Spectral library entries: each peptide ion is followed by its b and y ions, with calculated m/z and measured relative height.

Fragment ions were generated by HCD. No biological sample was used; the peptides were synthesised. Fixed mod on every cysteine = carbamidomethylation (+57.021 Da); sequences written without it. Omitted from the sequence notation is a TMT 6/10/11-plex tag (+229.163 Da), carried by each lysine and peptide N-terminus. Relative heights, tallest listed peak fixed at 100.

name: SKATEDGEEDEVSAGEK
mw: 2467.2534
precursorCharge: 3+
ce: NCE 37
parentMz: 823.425
peaks:
  1649.791: 2  # b11+
  1520.748: 6  # b10+
  1493.680: 2  # y12+
  1405.721: 1  # b9+
  1378.654: 4  # y11+
  1276.678: 4  # b8+
  1192.589: 2  # y9+
  1147.636: 3  # b7+
  1090.615: 12  # b6+
  1063.547: 4  # y8+
  975.588: 4  # b5+
  948.520: 7  # y7+
  874.933: 3  # b12++
  846.545: 3  # b4+
  825.399: 21  # b11++
  819.477: 15  # y6+
  760.878: 72  # b10++
  745.497: 6  # b3+
  720.409: 61  # y5+
  703.364: 17  # b9++
  674.460: 8  # b2+
  638.843: 31  # b8++
  633.377: 34  # y4+
  574.322: 18  # b7++
  562.340: 56  # y3+
  545.811: 100  # b6++
  505.318: 15  # y2+
  488.297: 19  # b5++
  423.776: 13  # b4++
  376.276: 56  # y1+
  373.252: 10  # b3++
  337.734: 11  # b2++
  317.202: 11  # b1+

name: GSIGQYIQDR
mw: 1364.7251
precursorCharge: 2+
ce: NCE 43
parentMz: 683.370
peaks:
  1191.621: 10  # b9+
  1079.548: 5  # y9+
  1076.594: 2  # b8+
  992.516: 5  # y8+
  948.535: 5  # b7+
  879.432: 12  # y7+
  835.451: 35  # b6+
  822.410: 2  # y6+
  694.352: 6  # y5+
  672.388: 78  # b5+
  544.329: 28  # b4+
  531.289: 6  # y4+
  487.308: 26  # b3+
  418.204: 8  # y3+
  374.224: 35  # b2+
  290.146: 10  # y2+
  287.192: 16  # b1+
  175.119: 100  # y1+

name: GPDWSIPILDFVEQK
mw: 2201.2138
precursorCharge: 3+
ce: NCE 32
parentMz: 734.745
peaks:
  1470.783: 2  # b11+
  1323.715: 13  # b10+
  1317.762: 10  # y9+
  1220.709: 2  # y8+
  1208.688: 3  # b9+
  1107.625: 9  # y7+
  1095.604: 14  # b8+
  994.541: 19  # y6+
  885.467: 100  # b6+
  879.514: 13  # y5+
  772.383: 29  # b5+
  732.445: 27  # y4+
  685.351: 5  # b4+
  659.384: 8  # y9++
  633.377: 65  # y3+
  554.316: 1  # y7++
  504.334: 34  # y2+
  499.271: 8  # b3+
  440.260: 12  # y5++
  376.276: 34  # y1+

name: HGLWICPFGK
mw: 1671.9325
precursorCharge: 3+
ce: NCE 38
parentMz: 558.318
peaks:
  996.529: 3  # b6+
  950.533: 3  # y6+
  837.449: 18  # y5+
  836.498: 21  # b5+
  723.414: 64  # b4+
  677.418: 100  # y4+
  580.366: 39  # y3+
  537.335: 73  # b3+
  433.297: 55  # y2+
  424.251: 16  # b2+
  419.228: 4  # y5++
  418.753: 8  # b5++
  376.276: 15  # y1+
  367.229: 9  # b1+
  362.211: 30  # b4++
  339.213: 15  # y4++
  269.171: 5  # b3++

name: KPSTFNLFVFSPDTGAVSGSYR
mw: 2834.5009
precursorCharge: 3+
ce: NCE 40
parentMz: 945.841
peaks:
  1589.759: 2  # y15+
  1442.691: 5  # y14+
  1393.824: 2  # b8+
  1343.623: 11  # y13+
  1246.756: 3  # b7+
  1196.554: 9  # y12+
  1133.672: 12  # b6+
  1109.522: 16  # y11+
  1019.629: 3  # b5+
  1012.469: 6  # y10+
  897.442: 29  # y9+
  872.561: 3  # b4+
  796.395: 7  # y8+
  746.950: 2  # b9++
  739.373: 2  # y7+
  697.416: 11  # b8++
  668.336: 4  # y6+
  623.882: 38  # b7++
  587.428: 21  # b1+
  569.268: 5  # y5+
  567.340: 100  # b6++
  510.318: 15  # b5++
  482.236: 3  # y4+
  436.784: 9  # b4++
  386.260: 3  # b3++
  338.182: 1  # y2+
  294.218: 4  # b1++
  175.119: 10  # y1+